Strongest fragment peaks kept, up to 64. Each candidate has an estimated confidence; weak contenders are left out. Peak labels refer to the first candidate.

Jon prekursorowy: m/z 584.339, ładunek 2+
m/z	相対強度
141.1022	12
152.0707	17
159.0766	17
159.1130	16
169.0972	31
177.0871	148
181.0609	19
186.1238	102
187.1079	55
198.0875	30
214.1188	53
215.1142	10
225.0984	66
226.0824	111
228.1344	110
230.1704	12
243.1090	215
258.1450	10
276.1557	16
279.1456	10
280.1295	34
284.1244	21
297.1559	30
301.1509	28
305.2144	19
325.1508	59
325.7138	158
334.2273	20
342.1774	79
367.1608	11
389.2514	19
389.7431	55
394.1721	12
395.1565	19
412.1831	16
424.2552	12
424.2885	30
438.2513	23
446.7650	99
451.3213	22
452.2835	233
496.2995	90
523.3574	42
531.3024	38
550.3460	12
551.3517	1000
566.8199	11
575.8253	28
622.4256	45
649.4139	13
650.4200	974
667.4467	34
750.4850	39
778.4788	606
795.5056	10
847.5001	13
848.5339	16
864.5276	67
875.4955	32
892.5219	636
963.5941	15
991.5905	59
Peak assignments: 551.3517 [b2], 650.4200 [b3], 892.5219 [b5], 778.4788 [b4], 452.2835 [b1], 243.1090 [int QN], 177.0871 [y2], 228.1344 [int VQ], 186.1238 [int NV-CO], 342.1774 [int VQN], 864.5276 [a5], 991.5905 [b6], 187.1079 [int VS], 214.1188 [int NV], 622.4256 [a3], 523.3574 [a2], 750.4850 [a4], 875.4955 [b5-NH3], 169.0972 [int VS-H2O], 424.2885 [a1], 575.8253 [p-NH3 2+], 301.1509 [int NVS], 305.2144 [whole tag], 159.0766 [y2-H2O], 276.1557 [y3], 159.1130 [int VS-CO], 963.5941 [a6], 258.1450 [y3-H2O], 215.1142 [int QN-CO]
Call: [TMTpro]-FVVQNVSA [near certain]
Calculated mass: 1166.6620 Da
Backbone bonds with an ion: 6 of 7
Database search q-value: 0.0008
Organism: Mus musculus
Measured neutral mass: 1166.663 Da
Order taken from the database: S7-A8

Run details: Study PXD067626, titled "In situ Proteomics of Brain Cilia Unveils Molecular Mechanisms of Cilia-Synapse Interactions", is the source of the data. Biological source: Mus musculus. The sample: extract: streptavidin-enriched biotinylated proteins; fraction: fraction 7. Proteins were cut into peptides with trypsin. The fragmentation method was HCD.